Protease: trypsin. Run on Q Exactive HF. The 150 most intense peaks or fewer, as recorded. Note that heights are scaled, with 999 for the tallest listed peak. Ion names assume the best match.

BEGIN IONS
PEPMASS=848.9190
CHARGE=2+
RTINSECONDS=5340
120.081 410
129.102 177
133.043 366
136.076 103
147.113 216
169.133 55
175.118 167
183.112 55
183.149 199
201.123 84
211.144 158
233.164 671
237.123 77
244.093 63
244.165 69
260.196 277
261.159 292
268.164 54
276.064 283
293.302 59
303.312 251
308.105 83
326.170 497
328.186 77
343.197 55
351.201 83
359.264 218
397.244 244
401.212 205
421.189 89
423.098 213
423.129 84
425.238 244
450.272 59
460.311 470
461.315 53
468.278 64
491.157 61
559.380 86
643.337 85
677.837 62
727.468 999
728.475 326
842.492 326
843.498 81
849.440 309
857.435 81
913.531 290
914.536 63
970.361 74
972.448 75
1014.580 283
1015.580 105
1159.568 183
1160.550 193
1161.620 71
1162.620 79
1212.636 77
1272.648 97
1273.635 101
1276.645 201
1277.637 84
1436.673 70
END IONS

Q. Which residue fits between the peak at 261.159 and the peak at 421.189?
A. Difference 160.030, in line with cysteine (C) with carbamidomethylation (residue mass 160.031).

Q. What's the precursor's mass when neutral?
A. Multiplying (m/z − 1.00728) by 2 gives a neutral mass of 1695.823 Da.

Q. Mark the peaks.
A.
147.113  y1
260.196  y2
359.264  y3
460.311  y4
559.380  y5
727.468  y7
842.492  y8
913.531  y9
1014.580  y10
1161.620  y11
1276.645  y12
1436.673  y13
261.159  b2
421.189  b3
970.361  b8
129.102  y1-H2O
1212.636  y12-CH4SO
233.164  a2
183.112  int. VT-H2O
201.123  int. VT
268.164  int. PAV
276.064  int. C(cam)N(deam)
308.105  int. FC(cam)
423.098  int. C(cam)N(deam)M(ox)
423.129  int. FC(cam)N(deam)
468.278  int. PAVTV
120.081  imm. F
133.043  imm. C(cam)
461.315  y4 isotope
728.475  y7 isotope
843.498  y8 isotope
914.536  y9 isotope
1015.580  y10 isotope
1162.620  y11 isotope
1277.637  y12 isotope

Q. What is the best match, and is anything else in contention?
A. LFC(cam)N(deam)M(ox)TADPAVTVIK, secure

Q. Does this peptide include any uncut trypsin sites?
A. None were missed.

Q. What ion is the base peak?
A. Ion y7 is the peak at m/z 727.468: the last 7 residues (PAVTVIK), charge 1+.